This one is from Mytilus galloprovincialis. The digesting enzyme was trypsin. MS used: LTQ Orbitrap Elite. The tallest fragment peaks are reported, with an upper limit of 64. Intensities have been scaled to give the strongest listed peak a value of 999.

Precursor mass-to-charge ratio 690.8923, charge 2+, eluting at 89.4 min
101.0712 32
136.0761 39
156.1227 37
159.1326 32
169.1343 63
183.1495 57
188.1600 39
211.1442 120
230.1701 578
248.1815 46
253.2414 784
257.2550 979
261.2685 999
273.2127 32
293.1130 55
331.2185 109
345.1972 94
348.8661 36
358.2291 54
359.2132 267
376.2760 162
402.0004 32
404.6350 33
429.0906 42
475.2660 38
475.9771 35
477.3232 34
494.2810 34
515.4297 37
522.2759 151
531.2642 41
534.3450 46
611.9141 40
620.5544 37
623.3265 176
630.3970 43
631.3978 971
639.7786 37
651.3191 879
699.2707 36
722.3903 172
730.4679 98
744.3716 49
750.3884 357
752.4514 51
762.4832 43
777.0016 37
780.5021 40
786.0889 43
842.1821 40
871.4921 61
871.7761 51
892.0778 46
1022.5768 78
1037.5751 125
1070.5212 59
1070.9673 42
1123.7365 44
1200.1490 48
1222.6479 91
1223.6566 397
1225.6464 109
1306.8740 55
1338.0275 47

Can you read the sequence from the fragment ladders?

The uncharged mass of the precursor at m/z 690.8923 (2+) is 1379.770 Da.

y ladder from the C-terminus, baseline water + proton = 19.018:
y1 376.2760: +357.2582 = K(+229.16)
y2 477.3232: +101.0472 = T
y3 534.3450: +57.0218 = G
y4 631.3978: +97.0528 = P
y5 730.4679: +99.0701 = V
y7 1022.5768: +292.1089 = a gap that may be E + Y (this step gives no order)
Between the last y ion and the whole peptide (MH+): 358.20 = E with the terminal +229.16

The b series is read from the N-terminus and starts from a proton (1.007):
b1 359.2132: +358.2059 = E with the terminal +229.16
b2 522.2759: +163.0627 = Y
b3 651.3191: +129.0432 = E
b4 750.3884: +99.0693 = V

It matches (tmt)-EYEVPGTK(tmt), which is 1379.770 Da by calculation.

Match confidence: confident, 99%
Fragment ions: 136.0761 = imm Y, 230.1701 = whole tag, 331.2185 = a1, 359.2132 = b1, 376.2760 = y1, 477.3232 = y2, 494.2810 = a2, 522.2759 = b2, 534.3450 = y3, 623.3265 = a3, 631.3978 = y4, 651.3191 = b3, 722.3903 = a4, 730.4679 = y5, 750.3884 = b4, 1022.5768 = y7